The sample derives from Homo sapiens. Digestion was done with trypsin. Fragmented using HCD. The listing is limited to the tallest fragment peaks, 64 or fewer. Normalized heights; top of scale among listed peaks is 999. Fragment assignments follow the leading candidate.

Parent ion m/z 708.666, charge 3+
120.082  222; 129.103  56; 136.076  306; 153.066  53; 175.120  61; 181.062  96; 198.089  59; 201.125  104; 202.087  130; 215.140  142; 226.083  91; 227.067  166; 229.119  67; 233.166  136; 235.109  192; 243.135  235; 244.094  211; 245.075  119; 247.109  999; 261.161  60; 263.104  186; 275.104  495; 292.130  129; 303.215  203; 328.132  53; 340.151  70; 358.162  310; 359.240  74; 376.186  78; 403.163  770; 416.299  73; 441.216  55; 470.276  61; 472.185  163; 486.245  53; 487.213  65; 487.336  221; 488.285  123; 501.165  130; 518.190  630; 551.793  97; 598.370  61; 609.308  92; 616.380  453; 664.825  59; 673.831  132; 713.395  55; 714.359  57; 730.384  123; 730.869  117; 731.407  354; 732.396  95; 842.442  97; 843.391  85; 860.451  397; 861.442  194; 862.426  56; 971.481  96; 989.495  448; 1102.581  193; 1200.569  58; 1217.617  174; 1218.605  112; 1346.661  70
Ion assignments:
* 303.215 = y(2) +RK
* 416.299 = y(3) +I
* 487.336 = y(4) +A
* 616.380 = y(5) +E
* 731.407 = y(6) +D
* 860.451 = y(7) +E
* 989.495 = y(8) +E
* 1102.581 = y(9) +L
* 551.793 = y(9)(2+)
* 1217.617 = y(10) +D
* 609.308 = y(10)(2+)
* 1346.661 = y(11) +E
* 673.831 = y(11)(2+)
* 275.104 = b(2) +[Gln->pyro-Glu]-QY
* 403.163 = b(3) +Q
* 518.190 = b(4) +D
* 129.103 = y(1)-H2O
* 598.370 = y(5)-H2O
* 713.395 = y(6)-H2O
* 842.442 = y(7)-H2O
* 971.481 = y(8)-H2O
* 486.245 = y(8)-H2O(2+)
* 1200.569 = y(10)-NH3
* 664.825 = y(11)-H2O(2+)
* 501.165 = b(4)-NH3
* 247.109 = a(2)
* 201.125 = int(DL-CO)
* 215.140 = int(LE-CO)
* 227.067 = int(ED-H2O)
* 229.119 = int(DL)
* 233.166 = int(FL-CO)
* 235.109 = int(DF-CO)
* 243.135 = int(LE)
* 244.094 = int(QD)
* 245.075 = int(ED)
* 261.161 = int(FL)
* 263.104 = int(DF)
* 292.130 = int(YQ)
* 340.151 = int(LED-H2O)
* 358.162 = int(LED)
* 376.186 = int(DFL)
* 470.276 = int(EAIR)
* 120.082 = immonium F
* 136.076 = immonium Y
Hits:
1. [Gln->pyro-Glu]-QYQDFLEDLEEDEAIRK, probability 0.99
Modified residues: cyclisation to pyroglutamate on the N-terminus
Calculated mass: 2122.9695 Da
Intensity explained: 83%
Bonds covered: 13 of 16
Species: Homo sapiens
Residues the ladder does not order: Q1-Y2, F5-L6, R16-K17